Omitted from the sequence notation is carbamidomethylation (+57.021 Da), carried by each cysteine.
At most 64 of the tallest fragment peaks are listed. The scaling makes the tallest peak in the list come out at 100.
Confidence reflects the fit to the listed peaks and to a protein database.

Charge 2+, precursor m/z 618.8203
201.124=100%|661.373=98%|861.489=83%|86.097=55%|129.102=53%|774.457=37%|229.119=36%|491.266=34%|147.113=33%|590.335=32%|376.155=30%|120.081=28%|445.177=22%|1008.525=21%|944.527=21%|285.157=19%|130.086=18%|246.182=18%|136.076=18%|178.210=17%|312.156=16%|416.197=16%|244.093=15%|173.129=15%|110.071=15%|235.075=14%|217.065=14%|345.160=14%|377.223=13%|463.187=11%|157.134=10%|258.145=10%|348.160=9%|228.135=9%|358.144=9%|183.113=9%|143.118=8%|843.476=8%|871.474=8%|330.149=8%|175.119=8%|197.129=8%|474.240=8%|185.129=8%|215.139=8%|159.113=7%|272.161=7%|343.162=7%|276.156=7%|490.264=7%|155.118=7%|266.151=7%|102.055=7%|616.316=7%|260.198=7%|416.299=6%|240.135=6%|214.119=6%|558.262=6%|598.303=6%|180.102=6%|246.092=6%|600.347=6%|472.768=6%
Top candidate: DLM(ox)SIAVNMVK, almost certain
Mods: oxidation on M3
Chemical formula: C52H93N13O17S2
Precursor error: +0.5 ppm
Matched intensity: 76%
Bonds covered: 9 of 10
Neutral mass: 1235.626 Da
Order taken from the database: D1-L2
Peak annotations:
86.097,immonium L/I
129.102,y1-18
130.086,y1-17
147.113,y1
157.134,int IA-28
185.129,int IA
201.124,a2
214.119,int VN
217.065,int M(ox)S-18
229.119,b2
235.075,int M(ox)S
246.092,int NM
246.182,y2
272.161,int SIA
285.157,int AVN
312.156,b3-64
345.160,int VNM
348.160,a3
358.144,b3-18
376.155,b3
377.223,y3
416.197,int AVNM
445.177,b4-18
463.187,b4
474.240,y4-17
491.266,y4
558.262,b5-18
590.335,y5
661.373,y6
774.457,y7
843.476,y8-18
861.489,y8
944.527,y9-64
1008.525,y9

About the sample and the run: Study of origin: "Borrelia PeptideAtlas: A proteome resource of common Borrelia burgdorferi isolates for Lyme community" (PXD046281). Source species: Borreliella burgdorferi. Experimental condition: run type: fraction series; strain: B31-5A4; extract: total proteome, high pH reversed-phase fractionation; fraction: fraction 11.